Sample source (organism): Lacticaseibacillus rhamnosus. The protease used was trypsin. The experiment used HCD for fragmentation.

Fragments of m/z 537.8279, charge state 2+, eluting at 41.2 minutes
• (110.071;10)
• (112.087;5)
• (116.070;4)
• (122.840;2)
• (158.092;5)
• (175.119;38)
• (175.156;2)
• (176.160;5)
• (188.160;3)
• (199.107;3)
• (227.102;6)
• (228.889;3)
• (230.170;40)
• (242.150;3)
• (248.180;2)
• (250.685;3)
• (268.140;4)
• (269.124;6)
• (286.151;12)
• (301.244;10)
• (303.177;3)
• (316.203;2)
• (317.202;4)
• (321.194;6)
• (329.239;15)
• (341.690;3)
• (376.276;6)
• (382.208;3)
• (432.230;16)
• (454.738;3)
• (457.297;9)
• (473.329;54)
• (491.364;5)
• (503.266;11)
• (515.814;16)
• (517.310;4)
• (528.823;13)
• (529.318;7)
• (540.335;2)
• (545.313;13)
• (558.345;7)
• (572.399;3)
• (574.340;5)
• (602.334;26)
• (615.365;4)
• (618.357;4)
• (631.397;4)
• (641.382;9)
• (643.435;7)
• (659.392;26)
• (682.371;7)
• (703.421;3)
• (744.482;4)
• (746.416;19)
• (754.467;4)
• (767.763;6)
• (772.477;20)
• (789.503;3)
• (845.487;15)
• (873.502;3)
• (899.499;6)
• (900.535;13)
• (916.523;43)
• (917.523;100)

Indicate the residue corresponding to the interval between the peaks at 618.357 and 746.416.
The gap amounts to 128.059; the matching residue is glutamine (Q) at residue mass 128.059.

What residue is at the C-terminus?
R (arginine).

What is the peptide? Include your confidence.
(+229.16)-VQTTLQR, 0.99

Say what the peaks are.
112.087 = imm. R-NH3 | 158.092 = y1-NH3 | 175.119 = y1 | 230.170 = cleaved tag | 286.151 = y2-NH3 | 301.244 = a1 | 303.177 = y2 | 329.239 = b1 | 457.297 = b2 | 517.310 = y4 | 528.823 = parent-H2O^2+ | 529.318 = parent-NH3^2+ | 540.335 = b3-H2O | 558.345 = b3 | 618.357 = y5 | 631.397 = a4 | 641.382 = b4-H2O | 659.392 = b4 | 744.482 = a5 | 746.416 = y6 | 754.467 = b5-H2O | 772.477 = b5 | 900.535 = b6

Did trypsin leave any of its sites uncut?
No site was missed.

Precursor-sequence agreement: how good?
+1.5 ppm, based on a calculated m/z of 537.8271.

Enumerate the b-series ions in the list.
b1, b2, b3, b4, b5 and b6.

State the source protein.
Peptide ABC transporter substrate-binding protein (BWR10_09865, A0A853J5K3), residues 511 to 517; the same sequence is also encoded elsewhere (other genes: 1).